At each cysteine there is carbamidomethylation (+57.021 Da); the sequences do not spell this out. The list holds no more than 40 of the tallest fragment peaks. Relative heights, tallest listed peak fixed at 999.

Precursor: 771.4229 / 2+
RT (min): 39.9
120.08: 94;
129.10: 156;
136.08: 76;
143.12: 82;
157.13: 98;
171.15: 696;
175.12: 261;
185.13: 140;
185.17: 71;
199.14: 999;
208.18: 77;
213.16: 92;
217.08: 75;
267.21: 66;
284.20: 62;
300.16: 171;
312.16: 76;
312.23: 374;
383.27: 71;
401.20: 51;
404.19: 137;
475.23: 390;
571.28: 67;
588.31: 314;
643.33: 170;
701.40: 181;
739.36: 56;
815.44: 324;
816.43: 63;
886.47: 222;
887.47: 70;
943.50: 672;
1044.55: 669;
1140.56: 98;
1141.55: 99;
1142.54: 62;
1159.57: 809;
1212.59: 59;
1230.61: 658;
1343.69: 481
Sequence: VVLADTGANLLANDR
Probability: 99%
Mods: none
Elemental formula: C65H112N20O23
Calculated mass: 1540.8209 Da
Error: +6.7 ppm
Bonds covered: 12 of 14
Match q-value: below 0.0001
Measured neutral mass: 1540.831 Da
Peak identities:
mz,ion
157.13,internal LA-CO
171.15,a2
175.12,y1
185.13,internal LA
185.17,internal VL-CO
199.14,b2
213.16,internal VL
217.08,internal DT
284.20,internal VLA
300.16,internal LAD
312.23,b3
383.27,b4
401.20,internal LADT
404.19,y3
475.23,y4
571.28,y5-NH3
588.31,y5
701.40,y6
815.44,y7
886.47,y8
943.50,y9
1044.55,y10
1141.55,y11-H2O
1142.54,y11-NH3
1159.57,y11
1212.59,y12-H2O
1230.61,y12
1343.69,y13

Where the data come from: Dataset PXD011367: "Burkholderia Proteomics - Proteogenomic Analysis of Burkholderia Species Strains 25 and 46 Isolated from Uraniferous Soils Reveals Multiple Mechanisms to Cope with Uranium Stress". The sample was sourced from Burkholderia sp. H5.7(2011). Conditions of this sample: strain: SRS-46; genome: SAMN08567954; material: cells; treatment: uranyl nitrate; dose: 1000 µM uranium; time: 1 day; medium: 4 M medium with 0.04% yeast extract. The protein sample was treated with trypsin for digestion. Measured on Q Exactive.